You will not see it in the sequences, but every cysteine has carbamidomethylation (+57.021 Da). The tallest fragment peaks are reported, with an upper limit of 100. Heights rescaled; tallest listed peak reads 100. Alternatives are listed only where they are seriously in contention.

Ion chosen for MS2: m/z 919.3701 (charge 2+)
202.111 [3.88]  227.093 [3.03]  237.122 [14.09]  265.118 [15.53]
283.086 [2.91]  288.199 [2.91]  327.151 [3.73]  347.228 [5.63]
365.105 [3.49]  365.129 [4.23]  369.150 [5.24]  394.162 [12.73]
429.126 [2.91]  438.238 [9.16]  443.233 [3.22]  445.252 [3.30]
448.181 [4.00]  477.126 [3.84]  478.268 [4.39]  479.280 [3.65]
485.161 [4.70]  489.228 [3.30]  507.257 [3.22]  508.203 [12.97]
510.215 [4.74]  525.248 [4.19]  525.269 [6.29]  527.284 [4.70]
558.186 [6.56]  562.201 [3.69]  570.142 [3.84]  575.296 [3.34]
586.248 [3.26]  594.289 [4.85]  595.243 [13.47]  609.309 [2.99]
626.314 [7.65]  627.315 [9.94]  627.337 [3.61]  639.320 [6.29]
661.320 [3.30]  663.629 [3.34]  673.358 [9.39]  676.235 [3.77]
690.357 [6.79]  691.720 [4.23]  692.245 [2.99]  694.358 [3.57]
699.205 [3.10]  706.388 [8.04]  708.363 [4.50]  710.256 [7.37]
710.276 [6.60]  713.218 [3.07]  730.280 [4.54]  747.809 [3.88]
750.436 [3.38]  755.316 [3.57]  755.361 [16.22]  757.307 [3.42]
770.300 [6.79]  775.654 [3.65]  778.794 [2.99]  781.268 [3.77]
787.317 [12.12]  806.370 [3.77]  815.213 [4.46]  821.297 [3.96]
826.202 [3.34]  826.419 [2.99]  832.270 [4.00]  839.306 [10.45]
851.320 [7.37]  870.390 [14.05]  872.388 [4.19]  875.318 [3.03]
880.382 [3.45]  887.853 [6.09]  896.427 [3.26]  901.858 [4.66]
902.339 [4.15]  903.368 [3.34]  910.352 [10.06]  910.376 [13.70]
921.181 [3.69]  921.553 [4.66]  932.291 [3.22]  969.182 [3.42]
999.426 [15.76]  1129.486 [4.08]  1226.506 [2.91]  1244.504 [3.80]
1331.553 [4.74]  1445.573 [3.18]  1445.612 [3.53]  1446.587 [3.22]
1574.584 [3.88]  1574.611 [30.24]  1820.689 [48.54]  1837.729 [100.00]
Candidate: TYENSDEEDETSSGFK (confidence 99%)
Modified residues: none
Calculated mass: 1836.7174 Da
Intensity explained: 41%
Bonds covered: 11 of 15
Protein: Uncharacterized amino-acid permease C460.01c (SPBC460.01c, B5BP45)
Position in protein: 546-561
Organism: Schizosaccharomyces pombe
Precursor neutral mass: 1836.726 Da
Residues the ladder does not order: T1-Y2, S13-K16
Fragment assignments: y4 = 438.238, y5 = 525.269, y6 = 626.314, y7 = 755.361, y8 = 870.390, y9 = 999.426, y14(2+) = 787.317, b2 = 265.118, b3 = 394.162, b4 = 508.203, b5 = 595.243, b6 = 710.256, b7 = 839.306, y5-18 = 507.257, y14-17(2+) = 778.794, b6-18 = 692.245, b7-18 = 821.297, a2 = 237.122, p-18(2+) = 910.352, p = 1837.729

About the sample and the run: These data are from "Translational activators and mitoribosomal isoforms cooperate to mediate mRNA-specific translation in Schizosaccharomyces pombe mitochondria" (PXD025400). Material from Schizosaccharomyces pombe 927 was analysed. Sample details: material: mitochondria; extract: anti-cMyc immunoprecipitate. Protease for the digest: trypsin. Analysis was carried out on timsTOF Pro.